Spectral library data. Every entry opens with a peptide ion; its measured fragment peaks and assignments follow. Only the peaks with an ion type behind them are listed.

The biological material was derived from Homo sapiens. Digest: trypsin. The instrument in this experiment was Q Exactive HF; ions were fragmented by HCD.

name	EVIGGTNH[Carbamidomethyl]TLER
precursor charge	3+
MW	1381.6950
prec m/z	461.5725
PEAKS
mass:521.2571 I:100 id:y9^2+
mass:201.1232 I:41 id:a2
mass:175.1192 I:36 id:y1
mass:512.7461 I:27 id:y9-NH3^2+
mass:577.7977 I:26 id:y10^2+
mass:492.7467 I:24 id:y8^2+
mass:512.2526 I:15 id:y9-H2O^2+
mass:229.1178 I:12 id:b2
mass:518.2990 I:12 id:y4
mass:211.1078 I:10 id:b2-H2O
mass:356.6908 I:9 id:y5^2+
mass:464.2365 I:9 id:y7^2+
mass:228.1342 I:8 id:int IGG
mass:413.7119 I:8 id:y6^2+
mass:569.2916 I:7 id:y10-NH3^2+
P(correct): 85%